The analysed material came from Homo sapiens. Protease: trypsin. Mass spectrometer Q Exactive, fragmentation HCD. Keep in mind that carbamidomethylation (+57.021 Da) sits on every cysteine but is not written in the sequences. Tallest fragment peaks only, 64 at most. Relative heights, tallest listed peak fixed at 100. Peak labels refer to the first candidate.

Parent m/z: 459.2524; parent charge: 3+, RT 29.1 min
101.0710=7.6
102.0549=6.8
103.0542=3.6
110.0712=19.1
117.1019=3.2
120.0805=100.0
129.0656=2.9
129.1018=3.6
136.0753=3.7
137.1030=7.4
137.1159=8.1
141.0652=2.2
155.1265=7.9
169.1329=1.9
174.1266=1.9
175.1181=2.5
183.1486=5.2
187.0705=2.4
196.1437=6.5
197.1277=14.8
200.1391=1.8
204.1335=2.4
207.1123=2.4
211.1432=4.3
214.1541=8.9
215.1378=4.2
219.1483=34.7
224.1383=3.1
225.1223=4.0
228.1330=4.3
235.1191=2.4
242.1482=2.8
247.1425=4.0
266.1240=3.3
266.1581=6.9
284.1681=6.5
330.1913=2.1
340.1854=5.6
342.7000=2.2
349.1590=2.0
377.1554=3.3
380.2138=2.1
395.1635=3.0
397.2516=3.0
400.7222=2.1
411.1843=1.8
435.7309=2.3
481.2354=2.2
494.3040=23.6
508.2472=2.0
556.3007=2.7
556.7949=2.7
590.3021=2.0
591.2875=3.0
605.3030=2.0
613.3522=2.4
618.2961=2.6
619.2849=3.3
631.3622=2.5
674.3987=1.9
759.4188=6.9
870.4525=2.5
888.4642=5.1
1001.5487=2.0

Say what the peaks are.
ion	m/z
y1	155.1265
y2	284.1681
y3	397.2516
y4	494.3040
y5	631.3622
y7	759.4188
y7(2+)	380.2138
y8	888.4642
y9	1001.5487
b2	247.1425
y1-H2O	137.1159
y2-H2O	266.1581
y5-H2O	613.3522
y6-H2O(2+)	342.7000
y8-H2O	870.4525
y8-H2O(2+)	435.7309
y10-H2O(2+)	556.3007
y10-NH3(2+)	556.7949
a2	219.1483
internal-GA	129.0656
internal-PL-CO	183.1486
internal-EG	187.0705
internal-VQ-CO	200.1391
internal-PL	211.1432
internal-QL-CO	214.1541
internal-VQ	228.1330
internal-HP	235.1191
internal-QL	242.1482
internal-GAH	266.1240
internal-PLE	340.1854
internal-EGAH	395.1635
Imm-Q	101.0710
Imm-E	102.0549
Imm-H	110.0712
Imm-F	120.0805

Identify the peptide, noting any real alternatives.
FVQLEGAHPLEK(+8) (0.99)

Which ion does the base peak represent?
m/z 120.0805 corresponds to Imm-F, i.e. the immonium ion of phenylalanine.

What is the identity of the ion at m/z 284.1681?
The m/z 284.1681 peak is y2, meaning the last 2 residues (EK), charge 1+.

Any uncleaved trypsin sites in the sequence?
No missed sites.